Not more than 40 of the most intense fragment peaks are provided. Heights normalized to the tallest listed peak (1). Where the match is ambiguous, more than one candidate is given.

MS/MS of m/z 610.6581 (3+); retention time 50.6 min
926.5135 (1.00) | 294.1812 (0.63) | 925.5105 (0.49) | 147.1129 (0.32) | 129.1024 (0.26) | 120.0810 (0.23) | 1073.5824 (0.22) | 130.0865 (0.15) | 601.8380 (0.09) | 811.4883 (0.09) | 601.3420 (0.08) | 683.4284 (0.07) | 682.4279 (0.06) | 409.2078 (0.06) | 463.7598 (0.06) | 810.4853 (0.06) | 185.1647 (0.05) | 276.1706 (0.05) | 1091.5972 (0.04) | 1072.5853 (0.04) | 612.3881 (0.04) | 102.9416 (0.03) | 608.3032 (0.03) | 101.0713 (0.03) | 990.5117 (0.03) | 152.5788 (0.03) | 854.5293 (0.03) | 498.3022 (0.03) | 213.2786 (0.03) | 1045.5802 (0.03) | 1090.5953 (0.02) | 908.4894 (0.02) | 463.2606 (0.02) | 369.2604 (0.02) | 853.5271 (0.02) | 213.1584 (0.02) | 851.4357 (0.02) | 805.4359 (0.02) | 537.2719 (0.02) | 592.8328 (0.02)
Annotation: 147.11 y1, 129.10 y1-18, 130.09 y1-17, 101.07 a1, 851.44 y15(2+), 805.44 y7
Possible sequences: {"QTLQSEQPLQVARCTK": "toss-up, 60%", "something else": "toss-up, 40%"}
Probably co-isolated: LVREIAQDFK [z=2] - 213.16 b2, 294.18 y2, 369.26 b3, 409.21 y3, 498.30 b4, 608.30 y5, 682.43 b6, 810.49 b7, 925.51 b8, 1072.59 b9

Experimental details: Origin (species): Mus musculus. Recorded for this sample: strain: C57BL/10J; extract: SDS lysate, MED FASP LysC and trypsin digest. Digested with trypsin. The instrument was Q Exactive HF, and the fragmentation method was HCD.